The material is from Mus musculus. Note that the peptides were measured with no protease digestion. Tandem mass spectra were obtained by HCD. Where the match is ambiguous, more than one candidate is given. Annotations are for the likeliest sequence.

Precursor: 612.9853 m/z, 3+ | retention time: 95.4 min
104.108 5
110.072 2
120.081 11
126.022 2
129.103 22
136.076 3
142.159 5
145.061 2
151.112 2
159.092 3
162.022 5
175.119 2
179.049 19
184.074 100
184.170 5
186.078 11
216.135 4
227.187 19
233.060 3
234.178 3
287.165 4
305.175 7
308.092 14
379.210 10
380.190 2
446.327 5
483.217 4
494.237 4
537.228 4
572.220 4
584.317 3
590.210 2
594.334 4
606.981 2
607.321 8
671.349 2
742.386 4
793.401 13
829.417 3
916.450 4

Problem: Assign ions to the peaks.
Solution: 120.081 immonium F | 159.092 immonium W | 175.119 y1 | 379.210 y3 | 494.237 y4 | 584.317 b6 | 606.981 prec-H2O^3+ | 607.321 y5 | 671.349 b7 | 742.386 b8 | 793.401 y6 | 829.417 b9 | 916.450 b10

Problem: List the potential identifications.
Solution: (+42.01)-AGRSAVSASSKWLDGFR
Posterior probability: 0.99

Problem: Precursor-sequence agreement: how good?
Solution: The theoretical value, m/z 612.9832, yields a relative error of +3.4 ppm.

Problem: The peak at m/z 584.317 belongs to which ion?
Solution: The peak at m/z 584.317 is assigned to b6, which represents the first 6 residues (AGRSAV), charge 1+.